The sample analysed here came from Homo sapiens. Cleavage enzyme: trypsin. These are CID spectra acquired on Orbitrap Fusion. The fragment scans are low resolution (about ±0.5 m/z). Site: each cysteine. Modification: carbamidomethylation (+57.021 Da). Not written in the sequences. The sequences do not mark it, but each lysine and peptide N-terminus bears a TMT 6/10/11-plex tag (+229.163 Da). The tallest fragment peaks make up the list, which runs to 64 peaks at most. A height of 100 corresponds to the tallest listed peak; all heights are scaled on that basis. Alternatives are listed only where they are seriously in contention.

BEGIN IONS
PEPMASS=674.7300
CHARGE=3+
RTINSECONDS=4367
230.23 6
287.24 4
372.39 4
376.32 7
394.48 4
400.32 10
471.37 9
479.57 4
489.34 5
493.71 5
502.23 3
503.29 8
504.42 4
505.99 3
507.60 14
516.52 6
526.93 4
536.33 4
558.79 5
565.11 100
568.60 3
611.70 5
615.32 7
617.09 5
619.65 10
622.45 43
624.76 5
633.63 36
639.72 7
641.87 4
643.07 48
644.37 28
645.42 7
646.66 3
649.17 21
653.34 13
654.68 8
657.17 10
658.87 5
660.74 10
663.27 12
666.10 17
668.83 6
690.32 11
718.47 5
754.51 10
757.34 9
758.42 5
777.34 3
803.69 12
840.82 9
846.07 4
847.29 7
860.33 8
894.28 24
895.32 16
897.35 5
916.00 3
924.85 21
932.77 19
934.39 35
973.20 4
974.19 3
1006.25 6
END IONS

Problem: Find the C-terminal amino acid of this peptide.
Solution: Arginine, symbol R.

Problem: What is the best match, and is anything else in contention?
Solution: IKSPEDHIGAVLER (0.99)

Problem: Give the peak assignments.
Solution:
507.60 → b5^2+
565.11 → b6^2+
633.63 → b7^2+
644.37 → y6
645.42 → y6 iso1
690.32 → b8^2+
718.47 → b9^2+
757.34 → y7
758.42 → y7 iso1
803.69 → b11^2+
840.82 → y13^2+
894.28 → y8
895.32 → y8 iso1
924.85 → b13^2+

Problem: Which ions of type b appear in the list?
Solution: b5, b6, b7, b8, b9, b11 and b13.